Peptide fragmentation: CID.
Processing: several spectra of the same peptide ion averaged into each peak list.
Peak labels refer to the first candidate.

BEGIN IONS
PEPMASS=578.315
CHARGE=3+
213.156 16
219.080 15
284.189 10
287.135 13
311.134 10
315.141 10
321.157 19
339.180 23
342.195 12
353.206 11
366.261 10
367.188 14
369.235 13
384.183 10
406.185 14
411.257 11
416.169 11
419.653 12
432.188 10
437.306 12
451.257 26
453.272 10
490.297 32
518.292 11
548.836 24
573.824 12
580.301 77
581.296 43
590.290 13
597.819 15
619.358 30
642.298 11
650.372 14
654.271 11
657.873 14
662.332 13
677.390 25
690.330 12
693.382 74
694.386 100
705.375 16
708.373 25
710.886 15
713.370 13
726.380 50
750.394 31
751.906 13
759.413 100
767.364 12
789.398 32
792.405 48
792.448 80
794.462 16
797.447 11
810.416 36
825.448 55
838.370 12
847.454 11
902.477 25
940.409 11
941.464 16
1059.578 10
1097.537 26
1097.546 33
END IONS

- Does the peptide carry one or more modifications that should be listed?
  No reportable modification.

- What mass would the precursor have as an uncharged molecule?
  1731.923 Da, i.e. (m/z − 1.00728) × 3.

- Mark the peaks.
  451.257 [y3 +IYR]; 580.301 [y4 +E]; 693.382 [y5 +L]; 792.448 [y6 +V]; 1097.546 [y9 +SSM]; 710.886 [y12++ +PLL]; 759.413 [y13++ +P]; 810.416 [b8]; 941.464 [b9 +M]; 705.375 [b7-H2O]; 792.405 [b8-H2O]; 342.195 [internal VLE]; 406.185 [internal EIY]; 411.257 [internal PLLS]; 581.296 [y4 isotope]

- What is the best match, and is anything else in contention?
  SQPPLLSSMVLEIYR (prob. 0.99)

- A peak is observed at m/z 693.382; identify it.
  At m/z 693.382 the ion is y5, which denotes the last 5 residues (LEIYR), charge 1+.

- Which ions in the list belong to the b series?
  b8 and b9.

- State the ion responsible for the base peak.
  The peak at m/z 759.413 comes from y13++, that is, the last 13 residues (PPLLSSMVLEIYR), charge 2+.